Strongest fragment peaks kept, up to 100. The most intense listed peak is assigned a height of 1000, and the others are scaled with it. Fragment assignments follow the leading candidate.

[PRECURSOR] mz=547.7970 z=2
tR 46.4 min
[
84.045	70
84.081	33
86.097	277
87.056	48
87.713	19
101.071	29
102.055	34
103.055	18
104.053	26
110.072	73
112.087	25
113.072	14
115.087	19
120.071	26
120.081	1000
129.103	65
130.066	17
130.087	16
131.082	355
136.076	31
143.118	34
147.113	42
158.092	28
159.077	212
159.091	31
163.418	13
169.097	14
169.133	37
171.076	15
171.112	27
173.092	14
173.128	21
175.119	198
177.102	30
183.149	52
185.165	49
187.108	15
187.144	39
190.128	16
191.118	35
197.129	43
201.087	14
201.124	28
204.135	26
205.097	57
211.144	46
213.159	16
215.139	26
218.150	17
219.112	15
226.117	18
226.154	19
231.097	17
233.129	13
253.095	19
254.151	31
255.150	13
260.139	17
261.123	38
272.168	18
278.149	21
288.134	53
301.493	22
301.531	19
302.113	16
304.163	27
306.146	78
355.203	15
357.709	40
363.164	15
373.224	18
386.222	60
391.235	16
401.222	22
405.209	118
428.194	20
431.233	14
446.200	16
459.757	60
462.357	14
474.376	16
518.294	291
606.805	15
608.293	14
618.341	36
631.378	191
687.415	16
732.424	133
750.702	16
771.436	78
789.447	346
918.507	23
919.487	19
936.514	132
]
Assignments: y1 (175.119); y2 (304.163); y3 (405.209); y4 (518.294); y5 (631.378); y6 (732.424); y7 (789.447); y8 (936.514); b2 (159.077); b3 (306.146); b4 (363.164); y1-NH3 (158.092); y6-H2O^2+ (357.709); y7-H2O (771.436); y7-H2O^2+ (386.222); y8-H2O (918.507); y8-NH3 (919.487); y8-H2O^2+ (459.757); b3-H2O (288.134); b5-H2O (446.200); a2 (131.082); a3 (278.149); internal-FG-CO (177.102); internal-TL-CO (187.144); internal-AF-CO (191.118); internal-TL-H2O (197.129); internal-FG (205.097); internal-TL (215.139); internal-AF (219.112); internal-TE (231.097); imm. E-H2O (84.045); imm. L/I (86.097); imm. E (102.055); imm. R-NH3 (112.087); imm. F (120.081)
Best match: SAFGTLLTER (0.99)
Modifications: none | Formula: C48H79N13O16 | Monoisotopic mass: 1093.5768 Da | Precursor mass error: +2.4 ppm | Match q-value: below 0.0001 | Measured neutral mass: 1093.579 Da

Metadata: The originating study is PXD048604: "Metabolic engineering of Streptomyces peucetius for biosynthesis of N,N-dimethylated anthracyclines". Organism of origin: Streptomyces peucetius subsp. caesius. The proteins were cleaved with trypsin. Tandem mass spectra were obtained on Q Exactive HF by means of HCD fragmentation.